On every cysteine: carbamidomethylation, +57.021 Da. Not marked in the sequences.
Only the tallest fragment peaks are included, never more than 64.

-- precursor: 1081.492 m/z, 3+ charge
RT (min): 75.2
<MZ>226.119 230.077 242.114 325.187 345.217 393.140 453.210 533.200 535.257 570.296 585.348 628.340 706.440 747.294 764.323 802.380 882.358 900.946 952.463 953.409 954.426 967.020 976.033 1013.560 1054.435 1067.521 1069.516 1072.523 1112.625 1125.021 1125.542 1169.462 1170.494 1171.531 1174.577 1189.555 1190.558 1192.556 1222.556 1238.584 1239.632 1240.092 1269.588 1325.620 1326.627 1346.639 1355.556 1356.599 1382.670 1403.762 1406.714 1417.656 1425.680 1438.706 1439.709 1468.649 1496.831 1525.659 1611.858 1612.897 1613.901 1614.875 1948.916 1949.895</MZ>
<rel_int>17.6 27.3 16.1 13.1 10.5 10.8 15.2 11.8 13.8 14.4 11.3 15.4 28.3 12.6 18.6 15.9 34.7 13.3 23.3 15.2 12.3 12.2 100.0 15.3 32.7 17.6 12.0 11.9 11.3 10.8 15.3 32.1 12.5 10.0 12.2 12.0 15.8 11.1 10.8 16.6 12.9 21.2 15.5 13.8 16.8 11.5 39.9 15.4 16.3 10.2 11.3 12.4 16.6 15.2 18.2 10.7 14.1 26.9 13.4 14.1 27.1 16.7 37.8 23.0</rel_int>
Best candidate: DNYSANVMVDGKPVNLGLWDTAGQEDYDR [confident]
Modifications: none
Elemental formula: C139H208N38O50S
Calculated monoisotopic mass: 3241.4622 Da
Cleavages seen: 16 of 28
Observed mass: 3241.454 Da
Peak labels: y(11) = 1355.556; y(17) = 1948.916; y(7) = 882.358; y(9) = 1054.435; y(10) = 1169.462; b(2) = 230.077; y(13) = 1525.659; y(22)++ = 1240.092; b(7) = 764.323; y(19)++ = 1067.521; y(26)++ = 1425.680; y(3) = 453.210; y(8) = 953.409; b(7)-NH3 = 747.294; y(21)++ = 1174.577; b(5)-H2O = 533.200; y(24)++ = 1346.639; b(3) = 393.140; y(20)++ = 1125.021; y(12) = 1468.649

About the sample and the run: Organism of origin: Homo sapiens. Conditions of this sample: material: lung tissue; clinical group: lung adenocarcinoma tumor; method: nanoLC-MS/MS, Q Exactive Plus, data-dependent, label-free. Fragmentation was done with HCD.